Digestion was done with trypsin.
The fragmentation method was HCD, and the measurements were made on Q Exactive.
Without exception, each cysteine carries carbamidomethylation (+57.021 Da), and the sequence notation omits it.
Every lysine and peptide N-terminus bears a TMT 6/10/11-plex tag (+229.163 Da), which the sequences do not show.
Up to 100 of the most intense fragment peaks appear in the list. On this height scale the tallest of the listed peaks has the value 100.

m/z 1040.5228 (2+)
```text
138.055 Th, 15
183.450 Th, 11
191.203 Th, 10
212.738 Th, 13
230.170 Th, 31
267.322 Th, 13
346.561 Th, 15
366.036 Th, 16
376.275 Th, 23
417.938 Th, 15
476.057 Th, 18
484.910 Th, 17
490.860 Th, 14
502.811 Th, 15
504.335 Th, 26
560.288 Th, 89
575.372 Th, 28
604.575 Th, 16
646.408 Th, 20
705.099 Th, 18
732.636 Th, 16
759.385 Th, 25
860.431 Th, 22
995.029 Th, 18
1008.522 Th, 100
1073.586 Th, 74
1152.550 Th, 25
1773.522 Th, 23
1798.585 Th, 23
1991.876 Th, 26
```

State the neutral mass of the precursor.
Taking the proton mass 1.00728 off the m/z and then multiplying by 2 gives 2079.031 Da.

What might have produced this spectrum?
1) NTDQATM[+15.9949]PDNTAAQK - near certain

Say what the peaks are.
{"y1": 376.28, "y2": 504.34, "y3": 575.37, "y4": 646.41, "y8": 1073.59, "b3": 560.29, "b5": 759.39, "b6": 860.43, "precursor-CH4SO++": 1008.52, "intact tag": 230.17}

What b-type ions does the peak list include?
b3, b5 and b6.

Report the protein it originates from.
Myosin-14 (MYH14, Q7Z406), residues 385 to 399.

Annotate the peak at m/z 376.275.
The signal at m/z 376.275 is annotated y1: the last residue (K), charge 1+.